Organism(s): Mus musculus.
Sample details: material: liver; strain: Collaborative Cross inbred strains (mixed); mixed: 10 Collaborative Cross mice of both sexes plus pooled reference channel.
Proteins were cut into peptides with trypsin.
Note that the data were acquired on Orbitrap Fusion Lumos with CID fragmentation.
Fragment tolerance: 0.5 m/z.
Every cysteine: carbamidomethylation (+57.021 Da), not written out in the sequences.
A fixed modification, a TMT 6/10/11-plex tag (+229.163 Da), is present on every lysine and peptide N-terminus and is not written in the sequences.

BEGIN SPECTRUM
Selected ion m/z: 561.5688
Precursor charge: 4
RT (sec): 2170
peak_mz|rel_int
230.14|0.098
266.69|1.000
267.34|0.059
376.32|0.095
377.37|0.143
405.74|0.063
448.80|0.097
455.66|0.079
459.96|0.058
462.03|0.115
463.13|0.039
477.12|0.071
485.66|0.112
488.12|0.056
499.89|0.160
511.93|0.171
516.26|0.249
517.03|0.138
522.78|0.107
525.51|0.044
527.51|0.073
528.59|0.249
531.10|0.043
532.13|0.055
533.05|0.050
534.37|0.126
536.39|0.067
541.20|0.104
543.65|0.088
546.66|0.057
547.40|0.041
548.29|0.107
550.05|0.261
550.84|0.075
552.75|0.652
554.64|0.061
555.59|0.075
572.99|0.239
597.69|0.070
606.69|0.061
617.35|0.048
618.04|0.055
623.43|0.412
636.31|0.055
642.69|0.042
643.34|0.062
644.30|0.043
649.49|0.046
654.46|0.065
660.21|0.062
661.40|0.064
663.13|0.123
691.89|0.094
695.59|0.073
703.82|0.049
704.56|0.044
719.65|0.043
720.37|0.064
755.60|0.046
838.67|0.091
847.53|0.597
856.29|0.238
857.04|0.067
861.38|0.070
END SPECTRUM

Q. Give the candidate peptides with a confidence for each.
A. INGEW(diox)HTIILASDKR
Probability correct: 90%
Also possible: none found

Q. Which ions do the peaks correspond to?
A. 266.69 (y(2)^2+); 847.53 (b(13)-H2O^2+); 623.43 (y(9)^2+); 516.26 (y(7)^2+); 572.99 (y(8)^2+); 499.89 (b(6)^2+); 534.37 (y(11)^3+); 691.89 (y(10)^2+); 861.38 (b(5)); 643.34 (b(4)); 755.60 (b(11)^2+)